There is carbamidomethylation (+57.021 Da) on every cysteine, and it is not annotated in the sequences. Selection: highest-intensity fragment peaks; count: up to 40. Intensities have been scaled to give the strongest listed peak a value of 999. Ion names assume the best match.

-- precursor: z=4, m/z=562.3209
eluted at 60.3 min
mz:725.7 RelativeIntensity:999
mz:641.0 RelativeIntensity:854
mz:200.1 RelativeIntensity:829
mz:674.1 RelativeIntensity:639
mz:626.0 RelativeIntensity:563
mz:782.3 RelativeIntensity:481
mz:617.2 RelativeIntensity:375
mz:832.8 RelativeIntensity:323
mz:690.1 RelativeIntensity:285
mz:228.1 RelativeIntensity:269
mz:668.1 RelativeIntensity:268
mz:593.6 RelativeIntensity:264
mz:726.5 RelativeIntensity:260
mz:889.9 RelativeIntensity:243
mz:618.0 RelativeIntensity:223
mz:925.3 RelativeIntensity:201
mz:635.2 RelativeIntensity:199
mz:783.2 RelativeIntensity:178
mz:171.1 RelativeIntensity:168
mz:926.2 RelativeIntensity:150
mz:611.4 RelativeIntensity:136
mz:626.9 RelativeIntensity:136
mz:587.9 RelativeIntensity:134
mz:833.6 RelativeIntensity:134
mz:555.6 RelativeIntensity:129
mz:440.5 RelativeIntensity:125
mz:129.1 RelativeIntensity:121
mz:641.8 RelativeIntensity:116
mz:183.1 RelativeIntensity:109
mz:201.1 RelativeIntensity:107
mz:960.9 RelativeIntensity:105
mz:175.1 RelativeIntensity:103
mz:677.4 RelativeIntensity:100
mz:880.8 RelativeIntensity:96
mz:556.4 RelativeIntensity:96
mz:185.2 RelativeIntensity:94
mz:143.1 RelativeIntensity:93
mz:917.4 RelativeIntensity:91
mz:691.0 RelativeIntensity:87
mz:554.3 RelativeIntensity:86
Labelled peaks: 725.7 [y13 2+]; 641.0 [y18 3+]; 200.1 [a2]; 674.1 [y19 3+]; 626.0 [y11 2+]; 782.3 [y14 2+]; 617.2 [y17 3+]; 832.8 [y15 2+]; 690.1 [y12 2+]; 228.1 [b2]; 593.6 [y16 3+]; 889.9 [y16 2+]; 925.3 [y17 2+]; 555.6 [y15 3+]; 960.9 [y18 2+]; 175.1 [y1]
Best candidate: NIVAANTIAKPTISSFSSLRR
Match confidence: almost certain
PTMs: none | Molecular formula: C98H168N30O30 | Monoisotopic mass: 2245.2543 Da | Precursor mass error: +0.1 ppm | Share of listed intensity explained: 67% | Bond coverage: 10 of 20 | Protein's organism: Toxoplasma gondii | Neutral mass: 2245.254 Da | Stretches of unproven order: N1-I2, P11-R20

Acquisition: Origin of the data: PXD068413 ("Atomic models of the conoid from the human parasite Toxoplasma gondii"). This sample is of Toxoplasma gondii origin. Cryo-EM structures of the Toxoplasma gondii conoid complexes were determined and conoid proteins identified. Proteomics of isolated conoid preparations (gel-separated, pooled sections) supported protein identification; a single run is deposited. The protease used was trypsin. Which instrument? Orbitrap Eclipse. Fragments were measured at unit resolution, so match them within 0.5 m/z.